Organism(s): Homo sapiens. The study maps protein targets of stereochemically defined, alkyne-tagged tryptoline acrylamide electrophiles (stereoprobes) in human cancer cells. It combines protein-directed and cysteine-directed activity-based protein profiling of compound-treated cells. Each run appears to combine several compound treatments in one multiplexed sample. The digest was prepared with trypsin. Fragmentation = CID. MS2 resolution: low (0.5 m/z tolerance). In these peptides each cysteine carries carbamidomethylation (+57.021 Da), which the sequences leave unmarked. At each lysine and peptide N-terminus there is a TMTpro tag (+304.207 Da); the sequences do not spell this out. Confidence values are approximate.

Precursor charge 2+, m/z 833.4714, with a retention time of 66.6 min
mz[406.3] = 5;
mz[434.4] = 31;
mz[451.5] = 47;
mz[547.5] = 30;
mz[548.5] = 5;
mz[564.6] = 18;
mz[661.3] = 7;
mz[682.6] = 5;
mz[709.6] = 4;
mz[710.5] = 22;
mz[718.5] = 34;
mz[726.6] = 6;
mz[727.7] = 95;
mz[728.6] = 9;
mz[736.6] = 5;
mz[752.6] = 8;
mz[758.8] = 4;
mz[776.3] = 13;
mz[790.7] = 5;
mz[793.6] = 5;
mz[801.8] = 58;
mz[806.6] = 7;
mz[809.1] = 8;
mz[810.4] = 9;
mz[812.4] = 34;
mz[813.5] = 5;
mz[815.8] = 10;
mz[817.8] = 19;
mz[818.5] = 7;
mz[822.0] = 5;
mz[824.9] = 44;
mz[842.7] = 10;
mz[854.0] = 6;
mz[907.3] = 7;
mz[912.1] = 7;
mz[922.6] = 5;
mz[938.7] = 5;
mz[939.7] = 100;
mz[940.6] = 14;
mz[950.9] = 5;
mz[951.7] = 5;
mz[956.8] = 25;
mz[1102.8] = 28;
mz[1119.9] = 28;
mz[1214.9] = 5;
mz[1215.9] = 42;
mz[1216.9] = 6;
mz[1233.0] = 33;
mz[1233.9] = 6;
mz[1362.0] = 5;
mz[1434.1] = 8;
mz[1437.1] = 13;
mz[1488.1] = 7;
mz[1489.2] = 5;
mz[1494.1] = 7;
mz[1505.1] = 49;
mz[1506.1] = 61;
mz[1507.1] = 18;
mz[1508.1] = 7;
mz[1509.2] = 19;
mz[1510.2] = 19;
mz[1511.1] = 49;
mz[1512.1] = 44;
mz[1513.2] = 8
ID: ELYNDYLK (confidence 99%)
Monoisotopic mass: 1664.9271 Da; Precursor mass error: +0.7 ppm; Intensity explained: 51%; Bonds covered: 7 of 7; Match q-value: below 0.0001; Order not fixed by the main ion series: none
Annotation:
mz[406.3] = 5 ?;
mz[434.4] = 31 b1;
mz[451.5] = 47 y1;
mz[547.5] = 30 b2;
mz[548.5] = 5 b2 13C;
mz[564.6] = 18 y2;
mz[661.3] = 7 ?;
mz[682.6] = 5 a3;
mz[709.6] = 4 y3-H2O;
mz[710.5] = 22 b3;
mz[718.5] = 34 ?;
mz[726.6] = 6 ?;
mz[727.7] = 95 y3;
mz[728.6] = 9 y3 13C;
mz[736.6] = 5 ?;
mz[752.6] = 8 ?;
mz[758.8] = 4 ?;
mz[776.3] = 13 ?;
mz[790.7] = 5 ?;
mz[793.6] = 5 ?;
mz[801.8] = 58 ?;
mz[806.6] = 7 b4-H2O;
mz[809.1] = 8 ?;
mz[810.4] = 9 ?;
mz[812.4] = 34 ?;
mz[813.5] = 5 ?;
mz[815.8] = 10 ?;
mz[817.8] = 19 ?;
mz[818.5] = 7 ?;
mz[822.0] = 5 ?;
mz[824.9] = 44 parent-H2O^2;
mz[842.7] = 10 y4;
mz[854.0] = 6 ?;
mz[907.3] = 7 ?;
mz[912.1] = 7 ?;
mz[922.6] = 5 b5-NH3;
mz[938.7] = 5 y5-H2O;
mz[939.7] = 100 b5;
mz[940.6] = 14 b5 13C;
mz[950.9] = 5 ?;
mz[951.7] = 5 ?;
mz[956.8] = 25 y5;
mz[1102.8] = 28 b6;
mz[1119.9] = 28 y6;
mz[1214.9] = 5 y7-H2O;
mz[1215.9] = 42 b7;
mz[1216.9] = 6 b7 13C;
mz[1233.0] = 33 y7;
mz[1233.9] = 6 y7 13C;
mz[1362.0] = 5 ?;
mz[1434.1] = 8 ?;
mz[1437.1] = 13 ?;
mz[1488.1] = 7 ?;
mz[1489.2] = 5 ?;
mz[1494.1] = 7 ?;
mz[1505.1] = 49 ?;
mz[1506.1] = 61 ?;
mz[1507.1] = 18 ?;
mz[1508.1] = 7 ?;
mz[1509.2] = 19 ?;
mz[1510.2] = 19 ?;
mz[1511.1] = 49 ?;
mz[1512.1] = 44 ?;
mz[1513.2] = 8 ?